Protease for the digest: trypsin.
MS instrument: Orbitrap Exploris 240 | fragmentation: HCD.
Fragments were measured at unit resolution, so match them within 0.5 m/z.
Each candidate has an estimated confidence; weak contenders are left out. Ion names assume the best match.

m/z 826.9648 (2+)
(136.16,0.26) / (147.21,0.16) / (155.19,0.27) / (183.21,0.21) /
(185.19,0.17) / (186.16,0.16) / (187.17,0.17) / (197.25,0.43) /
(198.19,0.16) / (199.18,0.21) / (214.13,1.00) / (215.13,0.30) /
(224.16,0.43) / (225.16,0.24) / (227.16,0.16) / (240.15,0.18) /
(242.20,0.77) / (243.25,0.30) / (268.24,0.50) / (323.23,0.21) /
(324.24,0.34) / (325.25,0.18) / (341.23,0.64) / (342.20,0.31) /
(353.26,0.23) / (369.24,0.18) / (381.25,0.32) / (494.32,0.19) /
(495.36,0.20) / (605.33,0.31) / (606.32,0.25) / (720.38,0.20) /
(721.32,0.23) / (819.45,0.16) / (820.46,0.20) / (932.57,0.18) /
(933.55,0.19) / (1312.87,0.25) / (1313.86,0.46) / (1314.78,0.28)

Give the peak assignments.
  214.13 a_2+
  242.20 b_2+
  341.23 b_3+
  224.16 b_2-H2O+
  324.24 b_3-NH3+
  605.33 y_6+
  1312.87 y_13+
  323.23 b_3-H2O+
  495.36 b_5+
  720.38 y_7+
  933.55 b_9+
  932.57 y_9+
  819.45 y_8+
  147.21 y_1+

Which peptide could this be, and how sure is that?
1. QLVPGLLLVDGGQESK | 98%